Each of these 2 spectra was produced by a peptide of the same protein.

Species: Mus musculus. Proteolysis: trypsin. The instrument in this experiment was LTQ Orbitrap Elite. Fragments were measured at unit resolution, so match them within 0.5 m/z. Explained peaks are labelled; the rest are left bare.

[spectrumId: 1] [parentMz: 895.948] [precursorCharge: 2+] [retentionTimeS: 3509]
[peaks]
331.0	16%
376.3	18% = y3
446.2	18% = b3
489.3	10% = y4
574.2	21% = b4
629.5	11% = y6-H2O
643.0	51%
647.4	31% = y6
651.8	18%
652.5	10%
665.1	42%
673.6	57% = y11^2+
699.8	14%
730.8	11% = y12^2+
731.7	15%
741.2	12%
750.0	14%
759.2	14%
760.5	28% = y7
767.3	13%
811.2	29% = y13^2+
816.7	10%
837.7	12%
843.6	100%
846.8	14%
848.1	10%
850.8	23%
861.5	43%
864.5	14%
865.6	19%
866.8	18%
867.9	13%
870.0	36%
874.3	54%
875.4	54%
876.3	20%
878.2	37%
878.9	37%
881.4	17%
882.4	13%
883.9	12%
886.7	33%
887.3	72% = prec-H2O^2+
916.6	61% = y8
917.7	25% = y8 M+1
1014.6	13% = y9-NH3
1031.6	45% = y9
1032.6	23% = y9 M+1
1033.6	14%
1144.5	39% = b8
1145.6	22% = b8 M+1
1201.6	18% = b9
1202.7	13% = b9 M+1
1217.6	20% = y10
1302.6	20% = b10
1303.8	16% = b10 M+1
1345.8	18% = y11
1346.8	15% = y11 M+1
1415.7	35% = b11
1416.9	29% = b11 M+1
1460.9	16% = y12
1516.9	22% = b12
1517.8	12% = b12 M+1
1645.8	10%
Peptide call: [Carbamidomethyl]-IC[Carbamidomethyl]DQWDRLGTLTQK (prob. 90%)

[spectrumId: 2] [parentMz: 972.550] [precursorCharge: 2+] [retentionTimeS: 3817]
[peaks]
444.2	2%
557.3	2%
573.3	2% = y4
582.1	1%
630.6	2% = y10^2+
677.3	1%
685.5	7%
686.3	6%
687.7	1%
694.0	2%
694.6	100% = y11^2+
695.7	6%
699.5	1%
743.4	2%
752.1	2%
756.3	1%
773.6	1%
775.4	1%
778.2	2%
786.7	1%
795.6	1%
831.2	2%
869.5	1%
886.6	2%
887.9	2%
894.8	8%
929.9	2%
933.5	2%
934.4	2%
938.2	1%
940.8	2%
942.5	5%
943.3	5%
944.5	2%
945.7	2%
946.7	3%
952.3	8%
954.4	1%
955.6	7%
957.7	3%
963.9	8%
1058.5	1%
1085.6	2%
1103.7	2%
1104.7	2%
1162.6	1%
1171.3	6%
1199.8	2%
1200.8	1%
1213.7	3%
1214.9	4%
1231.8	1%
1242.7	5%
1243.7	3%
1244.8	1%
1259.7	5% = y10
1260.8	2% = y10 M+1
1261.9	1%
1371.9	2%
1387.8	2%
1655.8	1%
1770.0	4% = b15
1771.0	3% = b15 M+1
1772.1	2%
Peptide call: [Carbamidomethyl]-ILASDKPYILAEELRR (prob. 85%)

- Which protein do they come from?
  Alpha-actinin-2 (Actn2, Q9JI91).

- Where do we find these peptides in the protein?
  ICDQWDRLGTLTQK (486-499), ILASDKPYILAEELRR (837-852).

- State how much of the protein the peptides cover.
  They cover 3% of the protein, 30 of its 894 residues.